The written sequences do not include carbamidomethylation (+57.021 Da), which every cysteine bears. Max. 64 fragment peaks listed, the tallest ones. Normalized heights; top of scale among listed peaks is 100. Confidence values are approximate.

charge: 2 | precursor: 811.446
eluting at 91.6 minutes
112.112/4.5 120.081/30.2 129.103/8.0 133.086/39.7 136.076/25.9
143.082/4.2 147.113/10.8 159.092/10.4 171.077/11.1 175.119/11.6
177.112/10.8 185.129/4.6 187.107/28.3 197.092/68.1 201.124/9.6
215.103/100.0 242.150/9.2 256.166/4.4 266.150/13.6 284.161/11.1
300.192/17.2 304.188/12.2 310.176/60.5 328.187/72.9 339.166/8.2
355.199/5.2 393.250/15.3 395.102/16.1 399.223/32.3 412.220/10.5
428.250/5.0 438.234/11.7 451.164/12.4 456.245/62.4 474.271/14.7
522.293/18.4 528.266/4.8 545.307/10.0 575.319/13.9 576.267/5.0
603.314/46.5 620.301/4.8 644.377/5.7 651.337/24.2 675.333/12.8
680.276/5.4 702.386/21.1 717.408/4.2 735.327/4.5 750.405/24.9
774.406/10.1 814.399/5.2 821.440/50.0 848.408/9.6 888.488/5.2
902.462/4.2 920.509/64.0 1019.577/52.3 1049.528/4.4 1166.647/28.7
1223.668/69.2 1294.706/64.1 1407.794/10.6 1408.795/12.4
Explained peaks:
120.081: imm(F)
129.103: y1-H2O
147.113: y1
185.129: IA internal
187.107: a2
197.092: b2-H2O
201.124: SI internal
215.103: b2
242.150: IAG internal
300.192: a3
310.176: b3-H2O
328.187: b3
393.250: y3
399.223: b4
428.250: a5
438.234: b5-H2O
456.245: b5
522.293: y4
575.319: y10-NH3 2+
603.314: b6
651.337: y5
702.386: b7
750.405: y6
821.440: y7
920.509: y8
1019.577: y9
1166.647: y10
1223.668: y11
1294.706: y12
1407.794: y13
1408.795: y13 13C
Candidate: [Delta:H(2)C(2)]-TSIAGFVVAVEEFVK [very likely]
Modifications: an acetaldehyde adduct on the N-terminus | Explained intensity: 76% | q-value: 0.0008 | Protein: Succinyl-diaminopimelate desuccinylase (dapE, Q0KA02) | Organism: Cupriavidus necator | Measured neutral mass: 1620.877 Da

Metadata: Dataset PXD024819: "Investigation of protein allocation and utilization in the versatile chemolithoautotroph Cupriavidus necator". The sample was taken from Cupriavidus necator H16. Recorded for this sample: strain: H16 (DSM 428); genome: GCA_000009285.2; material: whole cells; setting: chemostat steady state; medium: minimal medium, ammonium limitation (fructose carbon source); dilution rate: 0.25 per hour. Proteins were subjected to digestion with trypsin. Instrument used: Q Exactive HF. Fragmentation used: HCD.